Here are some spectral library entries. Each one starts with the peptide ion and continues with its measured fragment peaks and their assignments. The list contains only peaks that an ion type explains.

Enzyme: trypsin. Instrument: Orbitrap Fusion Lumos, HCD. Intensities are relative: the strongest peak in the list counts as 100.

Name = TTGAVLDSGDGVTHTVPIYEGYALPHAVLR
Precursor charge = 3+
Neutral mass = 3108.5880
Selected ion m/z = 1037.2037
m/z, Height, ion
692.419, 100, y6
1598.865, 42, y14
331.160, 33, b4
1096.624, 29, y10
876.540, 28, y8
1340.689, 27, y25^2
805.503, 24, y7
799.936, 22, y14^2
430.229, 22, b5
412.218, 20, b5-H2O
1284.147, 19, y24^2
242.113, 15, b3-H2O
1225.667, 15, y11
313.150, 14, b4-H2O
1388.727, 14, y12
1511.731, 14, b16
260.123, 11, b3
1039.602, 11, y9
525.302, 10, b6-H2O
303.165, 9, a4
402.234, 9, a5
346.713, 9, y6^2
203.102, 9, b2
503.249, 8, internal PIYE
175.107, 8, a2
211.143, 8, internal PI
230.113, 8, internal TGA
1454.251, 8, y28^2
458.307, 8, y4
185.091, 8, b2-H2O
183.148, 8, internal PI-CO
1183.116, 7, y22^2
374.206, 7, internal PIY
1097.093, 7, y20^2
1493.721, 7, b16-H2O
543.313, 6, b6
228.133, 6, internal GAV
329.181, 6, internal TGAV
695.367, 5, y12^2+i
1275.642, 5, y24-NH3^2
175.118, 5, y1
694.867, 5, y12^2
658.339, 5, b7
298.186, 5, y5^2
1697.934, 4, y15
288.202, 4, y2
1019.049, 4, y18^2
595.367, 4, y5
548.816, 4, y10^2
968.525, 4, y17^2
350.134, 4, internal YEG
Confidence in the match: firm